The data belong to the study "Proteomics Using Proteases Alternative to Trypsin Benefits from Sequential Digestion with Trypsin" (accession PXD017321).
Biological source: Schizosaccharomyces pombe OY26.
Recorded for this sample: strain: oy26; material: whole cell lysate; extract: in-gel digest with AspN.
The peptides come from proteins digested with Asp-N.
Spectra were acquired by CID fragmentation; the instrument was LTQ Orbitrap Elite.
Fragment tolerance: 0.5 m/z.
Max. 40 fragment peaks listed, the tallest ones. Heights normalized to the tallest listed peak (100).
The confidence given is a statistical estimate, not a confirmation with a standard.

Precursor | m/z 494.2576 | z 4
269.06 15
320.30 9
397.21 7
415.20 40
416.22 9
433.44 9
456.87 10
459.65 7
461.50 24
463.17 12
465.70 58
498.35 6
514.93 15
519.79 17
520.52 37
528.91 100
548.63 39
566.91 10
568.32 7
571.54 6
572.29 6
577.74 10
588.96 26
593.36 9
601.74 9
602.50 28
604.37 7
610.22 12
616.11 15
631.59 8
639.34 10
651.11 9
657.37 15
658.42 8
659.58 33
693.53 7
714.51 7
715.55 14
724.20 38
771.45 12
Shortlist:
1) DERKALETLFNELMHK: almost certain
Modified residues: none
Formula: C86H140N24O27S
Theoretical neutral mass: 1973.0040 Da
Matched intensity: 50%
Backbone bonds with an ion: 8 of 15
Order not fixed by the main ion series: D1-L6, T8-L9, M14-H15
Annotated peaks:
m/z 415.20: y3
m/z 657.37: y5
m/z 771.45: y6
m/z 459.65: y7^2+
m/z 566.91: y9^2+
m/z 631.59: y10^2+
m/z 528.91: b9^2+
m/z 602.50: b10^2+
m/z 659.58: b11^2+
m/z 724.20: b12^2+
m/z 610.22: b15^3+
m/z 397.21: y3-18
m/z 639.34: y5-18
m/z 714.51: y12-18^2+
m/z 593.36: b10-18^2+
m/z 572.29: a5
m/z 416.22: y3 13C
m/z 658.42: y5 13C